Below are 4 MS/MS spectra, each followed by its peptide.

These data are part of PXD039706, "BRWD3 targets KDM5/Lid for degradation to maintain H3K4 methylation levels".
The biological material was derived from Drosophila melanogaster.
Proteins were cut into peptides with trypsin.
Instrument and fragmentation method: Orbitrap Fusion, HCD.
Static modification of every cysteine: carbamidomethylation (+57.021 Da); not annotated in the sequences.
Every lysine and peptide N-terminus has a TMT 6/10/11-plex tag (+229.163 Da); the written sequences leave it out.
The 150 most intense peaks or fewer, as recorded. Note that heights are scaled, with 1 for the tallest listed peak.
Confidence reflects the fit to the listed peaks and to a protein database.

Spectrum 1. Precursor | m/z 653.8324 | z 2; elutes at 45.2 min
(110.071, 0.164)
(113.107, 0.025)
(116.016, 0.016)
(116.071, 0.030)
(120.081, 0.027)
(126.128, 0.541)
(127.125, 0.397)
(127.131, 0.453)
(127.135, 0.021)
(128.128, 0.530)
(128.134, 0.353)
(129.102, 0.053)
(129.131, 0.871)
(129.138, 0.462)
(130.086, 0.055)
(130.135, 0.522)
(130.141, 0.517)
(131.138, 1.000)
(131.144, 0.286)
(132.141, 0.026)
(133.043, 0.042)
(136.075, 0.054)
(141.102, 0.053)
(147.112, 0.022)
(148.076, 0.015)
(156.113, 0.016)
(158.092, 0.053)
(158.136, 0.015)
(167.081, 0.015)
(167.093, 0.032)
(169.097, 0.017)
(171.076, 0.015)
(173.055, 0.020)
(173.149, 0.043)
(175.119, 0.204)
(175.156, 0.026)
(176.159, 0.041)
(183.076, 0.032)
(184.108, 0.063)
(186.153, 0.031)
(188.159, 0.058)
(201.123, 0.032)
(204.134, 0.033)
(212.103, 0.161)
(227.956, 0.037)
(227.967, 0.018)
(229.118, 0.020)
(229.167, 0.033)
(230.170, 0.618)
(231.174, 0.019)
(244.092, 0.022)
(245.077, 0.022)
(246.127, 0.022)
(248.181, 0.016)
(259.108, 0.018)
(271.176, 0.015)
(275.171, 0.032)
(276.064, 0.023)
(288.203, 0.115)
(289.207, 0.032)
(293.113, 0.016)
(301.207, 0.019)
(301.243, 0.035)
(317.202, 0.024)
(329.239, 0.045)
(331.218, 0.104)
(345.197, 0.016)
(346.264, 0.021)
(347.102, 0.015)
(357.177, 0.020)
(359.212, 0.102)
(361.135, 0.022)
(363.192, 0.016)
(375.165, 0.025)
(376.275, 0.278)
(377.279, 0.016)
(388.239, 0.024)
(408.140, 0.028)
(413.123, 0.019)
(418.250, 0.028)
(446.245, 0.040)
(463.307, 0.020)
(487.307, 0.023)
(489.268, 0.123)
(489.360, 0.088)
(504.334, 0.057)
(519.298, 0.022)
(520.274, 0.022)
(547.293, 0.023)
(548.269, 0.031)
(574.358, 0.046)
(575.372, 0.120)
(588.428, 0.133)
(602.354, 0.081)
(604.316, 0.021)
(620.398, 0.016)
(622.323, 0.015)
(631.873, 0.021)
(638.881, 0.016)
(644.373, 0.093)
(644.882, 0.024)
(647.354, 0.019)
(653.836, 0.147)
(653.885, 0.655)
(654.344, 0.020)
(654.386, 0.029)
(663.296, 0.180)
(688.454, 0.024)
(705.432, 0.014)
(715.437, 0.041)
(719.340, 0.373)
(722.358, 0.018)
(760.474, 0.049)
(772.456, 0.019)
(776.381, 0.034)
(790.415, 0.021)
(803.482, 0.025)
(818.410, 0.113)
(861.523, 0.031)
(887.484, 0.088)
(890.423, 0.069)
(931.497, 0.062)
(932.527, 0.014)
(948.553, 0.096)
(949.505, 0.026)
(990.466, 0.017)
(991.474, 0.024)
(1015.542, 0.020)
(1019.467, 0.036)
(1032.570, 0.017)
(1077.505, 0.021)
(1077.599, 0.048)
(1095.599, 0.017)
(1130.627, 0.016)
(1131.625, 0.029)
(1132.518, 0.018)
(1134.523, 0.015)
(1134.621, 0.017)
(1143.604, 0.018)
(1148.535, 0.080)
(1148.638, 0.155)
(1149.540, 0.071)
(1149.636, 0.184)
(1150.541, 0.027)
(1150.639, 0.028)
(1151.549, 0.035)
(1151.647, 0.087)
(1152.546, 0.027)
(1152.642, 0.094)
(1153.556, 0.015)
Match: SACDINELR
Estimated probability: 90%
Formula: C50[13C]4H92N15[15N]O19S; Precursor neutral mass: 1305.650 Da
Labelled peaks: 126.128 reporter; 127.125 reporter; 127.131 reporter; 127.135 reporter; 128.128 reporter; 128.134 reporter; 129.131 reporter; 129.138 reporter; 130.135 reporter; 130.141 reporter; 131.138 reporter; 131.144 reporter; 132.141 reporter 13C; 133.043 imm C(cam); 158.092 y1-NH3; 175.119 y1; 230.170 whole tag; 231.174 whole tag 13C; 271.176 y2-NH3; 288.203 y2; 289.207 y2 13C; 317.202 b1; 388.239 b2; 520.274 a3; 548.269 b3; 644.373 y5; 653.836 p²⁺; 663.296 b4; 776.381 b5; 890.423 b6; 990.466 y8; 991.474 a7; 1019.467 b7

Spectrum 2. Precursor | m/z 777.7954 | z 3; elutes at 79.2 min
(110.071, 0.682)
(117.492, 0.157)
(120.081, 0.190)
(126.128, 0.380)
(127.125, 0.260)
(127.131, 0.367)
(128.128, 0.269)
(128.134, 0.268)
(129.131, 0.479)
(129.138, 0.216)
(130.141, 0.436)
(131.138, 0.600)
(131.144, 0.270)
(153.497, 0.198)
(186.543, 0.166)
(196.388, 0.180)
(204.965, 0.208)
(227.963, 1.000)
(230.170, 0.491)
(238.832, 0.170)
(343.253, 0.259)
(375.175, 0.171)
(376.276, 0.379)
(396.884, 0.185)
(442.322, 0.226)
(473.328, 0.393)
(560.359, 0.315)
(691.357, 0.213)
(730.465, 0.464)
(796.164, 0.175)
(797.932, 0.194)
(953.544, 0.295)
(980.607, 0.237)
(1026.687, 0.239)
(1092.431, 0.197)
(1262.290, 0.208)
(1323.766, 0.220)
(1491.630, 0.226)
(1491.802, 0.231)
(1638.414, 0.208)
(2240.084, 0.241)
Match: IVPIEGDVGLEHLGISPK
Estimated probability: 90%
Formula: C101[13C]8H181N23[15N]2O30; Precursor neutral mass: 2330.364 Da
Labelled peaks: 110.071 imm H; 126.128 reporter; 127.125 reporter; 127.131 reporter; 128.128 reporter; 128.134 reporter; 129.131 reporter; 129.138 reporter; 130.141 reporter; 131.138 reporter; 131.144 reporter; 230.170 whole tag; 343.253 b1; 376.276 y1; 442.322 b2; 473.328 y2; 560.359 y3; 730.465 y5; 953.544 b7; 980.607 y7

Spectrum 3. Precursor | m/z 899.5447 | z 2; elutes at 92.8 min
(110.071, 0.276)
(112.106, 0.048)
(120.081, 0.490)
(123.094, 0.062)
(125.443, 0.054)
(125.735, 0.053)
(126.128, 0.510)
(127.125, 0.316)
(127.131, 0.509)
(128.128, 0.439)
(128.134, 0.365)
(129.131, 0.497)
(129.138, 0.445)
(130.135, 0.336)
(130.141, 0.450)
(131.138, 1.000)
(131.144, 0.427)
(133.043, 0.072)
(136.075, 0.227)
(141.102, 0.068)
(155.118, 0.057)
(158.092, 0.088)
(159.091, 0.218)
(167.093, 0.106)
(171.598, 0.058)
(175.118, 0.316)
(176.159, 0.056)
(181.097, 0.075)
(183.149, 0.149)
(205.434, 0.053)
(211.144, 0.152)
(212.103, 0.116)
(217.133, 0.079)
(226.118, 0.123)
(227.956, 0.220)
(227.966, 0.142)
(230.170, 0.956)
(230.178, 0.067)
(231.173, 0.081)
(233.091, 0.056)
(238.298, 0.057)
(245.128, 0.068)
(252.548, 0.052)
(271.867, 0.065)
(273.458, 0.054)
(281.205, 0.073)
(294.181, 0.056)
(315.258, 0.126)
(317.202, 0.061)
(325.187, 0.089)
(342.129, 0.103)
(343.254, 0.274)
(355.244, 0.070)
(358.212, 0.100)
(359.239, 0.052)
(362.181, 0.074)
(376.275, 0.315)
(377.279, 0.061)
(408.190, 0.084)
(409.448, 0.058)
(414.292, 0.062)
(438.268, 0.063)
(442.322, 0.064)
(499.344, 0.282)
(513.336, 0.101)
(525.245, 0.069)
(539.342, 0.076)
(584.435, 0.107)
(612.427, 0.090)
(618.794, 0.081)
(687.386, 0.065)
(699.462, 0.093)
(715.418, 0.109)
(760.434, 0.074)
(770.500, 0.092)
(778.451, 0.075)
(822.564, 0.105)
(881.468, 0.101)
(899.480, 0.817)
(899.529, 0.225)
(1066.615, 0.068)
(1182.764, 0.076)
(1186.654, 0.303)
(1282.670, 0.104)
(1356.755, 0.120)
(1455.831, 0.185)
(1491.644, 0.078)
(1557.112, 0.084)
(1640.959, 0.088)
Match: IVGLPLPNILYGSGR
Estimated probability: 90%
Formula: C81[13C]4H141N20[15N]O21; Precursor neutral mass: 1797.075 Da
Labelled peaks: 126.128 reporter; 127.125 reporter; 127.131 reporter; 128.128 reporter; 128.134 reporter; 129.131 reporter; 129.138 reporter; 130.135 reporter; 130.141 reporter; 131.138 reporter; 131.144 reporter; 136.075 imm Y; 158.092 y1-NH3; 175.118 y1; 230.170 whole tag; 231.173 whole tag 13C; 315.258 a1; 325.187 internal LPN; 343.254 b1; 438.268 internal LPNI; 442.322 b2; 499.344 b3; 584.435 a4; 612.427 b4; 822.564 b6; 1186.654 y11; 1356.755 y13; 1455.831 y14

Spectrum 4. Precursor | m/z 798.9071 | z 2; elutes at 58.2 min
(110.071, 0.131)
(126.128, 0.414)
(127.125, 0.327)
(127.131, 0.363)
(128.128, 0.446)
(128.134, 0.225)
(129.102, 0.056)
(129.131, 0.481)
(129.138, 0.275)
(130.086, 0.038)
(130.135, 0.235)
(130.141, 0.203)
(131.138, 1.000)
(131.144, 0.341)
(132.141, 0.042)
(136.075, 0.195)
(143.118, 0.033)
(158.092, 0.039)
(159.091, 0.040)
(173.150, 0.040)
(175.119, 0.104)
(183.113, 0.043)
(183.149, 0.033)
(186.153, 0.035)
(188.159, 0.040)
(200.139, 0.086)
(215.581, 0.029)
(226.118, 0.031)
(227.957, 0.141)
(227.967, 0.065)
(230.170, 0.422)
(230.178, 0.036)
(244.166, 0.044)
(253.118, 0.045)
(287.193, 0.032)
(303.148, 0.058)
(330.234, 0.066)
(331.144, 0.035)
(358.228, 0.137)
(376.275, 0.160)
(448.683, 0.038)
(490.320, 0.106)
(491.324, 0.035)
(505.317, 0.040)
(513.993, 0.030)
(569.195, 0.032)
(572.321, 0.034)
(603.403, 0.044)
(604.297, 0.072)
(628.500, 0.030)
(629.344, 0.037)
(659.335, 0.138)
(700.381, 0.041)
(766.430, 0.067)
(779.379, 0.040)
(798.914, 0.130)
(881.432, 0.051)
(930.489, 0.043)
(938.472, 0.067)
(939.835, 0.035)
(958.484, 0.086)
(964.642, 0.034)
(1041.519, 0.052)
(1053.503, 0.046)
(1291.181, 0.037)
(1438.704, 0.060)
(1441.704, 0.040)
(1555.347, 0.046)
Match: QWDGDNFEK
Estimated probability: 99%
Formula: C66[13C]8H107N15[15N]2O22; Precursor neutral mass: 1595.800 Da
Labelled peaks: 126.128 reporter; 127.125 reporter; 127.131 reporter; 128.128 reporter; 128.134 reporter; 129.131 reporter; 129.138 reporter; 130.135 reporter; 130.141 reporter; 131.138 reporter; 131.144 reporter; 132.141 reporter 13C; 159.091 imm W; 230.170 whole tag; 330.234 a1; 358.228 b1; 376.275 y1; 505.317 y2; 659.335 b3; 766.430 y4; 938.472 y6; 1053.503 y7